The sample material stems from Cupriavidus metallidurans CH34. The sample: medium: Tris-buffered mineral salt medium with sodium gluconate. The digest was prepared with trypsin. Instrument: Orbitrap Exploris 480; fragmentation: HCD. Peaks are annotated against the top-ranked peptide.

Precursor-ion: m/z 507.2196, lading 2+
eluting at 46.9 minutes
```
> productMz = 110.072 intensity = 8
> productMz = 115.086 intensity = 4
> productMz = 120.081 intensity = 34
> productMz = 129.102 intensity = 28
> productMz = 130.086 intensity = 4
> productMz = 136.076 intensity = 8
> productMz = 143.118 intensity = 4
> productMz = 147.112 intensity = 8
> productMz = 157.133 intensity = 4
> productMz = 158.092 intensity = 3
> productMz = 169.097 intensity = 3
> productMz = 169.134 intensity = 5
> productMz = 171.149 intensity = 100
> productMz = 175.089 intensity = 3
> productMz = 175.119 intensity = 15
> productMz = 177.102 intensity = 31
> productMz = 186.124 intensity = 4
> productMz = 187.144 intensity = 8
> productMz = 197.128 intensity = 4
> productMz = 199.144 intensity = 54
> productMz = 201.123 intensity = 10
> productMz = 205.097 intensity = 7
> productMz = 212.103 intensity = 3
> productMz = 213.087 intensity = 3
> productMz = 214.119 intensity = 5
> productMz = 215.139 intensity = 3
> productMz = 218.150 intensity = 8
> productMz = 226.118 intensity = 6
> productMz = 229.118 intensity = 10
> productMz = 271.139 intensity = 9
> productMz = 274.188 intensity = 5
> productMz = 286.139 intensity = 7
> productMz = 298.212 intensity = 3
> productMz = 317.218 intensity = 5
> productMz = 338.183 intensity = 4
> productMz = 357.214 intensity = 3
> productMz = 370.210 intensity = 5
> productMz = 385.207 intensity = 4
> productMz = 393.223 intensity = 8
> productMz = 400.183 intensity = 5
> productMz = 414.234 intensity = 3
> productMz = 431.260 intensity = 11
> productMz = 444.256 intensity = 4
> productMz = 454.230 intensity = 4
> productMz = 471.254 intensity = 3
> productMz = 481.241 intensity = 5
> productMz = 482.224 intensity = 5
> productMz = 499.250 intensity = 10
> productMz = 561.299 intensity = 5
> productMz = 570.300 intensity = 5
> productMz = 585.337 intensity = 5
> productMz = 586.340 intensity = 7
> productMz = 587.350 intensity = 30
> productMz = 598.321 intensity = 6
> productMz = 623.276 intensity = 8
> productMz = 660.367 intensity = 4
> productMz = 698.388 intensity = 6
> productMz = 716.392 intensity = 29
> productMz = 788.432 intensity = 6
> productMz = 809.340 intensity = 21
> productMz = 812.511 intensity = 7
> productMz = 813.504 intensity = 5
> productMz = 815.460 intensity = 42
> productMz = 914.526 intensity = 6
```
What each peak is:
imm F 120.08
y1-NH3 158.09
y1 175.12
a2 177.10
b2 205.10
y3 393.22
y5 623.28
y7 809.34
First choice: GFGEDDFAR (99%)
Mods: none; Matched intensity: 19%; Cleavages seen: 4 of 8; Organism: Cupriavidus metallidurans; Neutral mass: 1012.425 Da; Order not shown by the fragments: G1-F2, G3-E4, F7-A8
Probable co-eluting peptide: VVVEGVNVAK (2+), giving y1 147.11, b2 199.14, y2 218.15, b3 298.21, y3 317.22, y4 431.26, y6 587.35, y7 716.39, y8 815.46, y9 914.53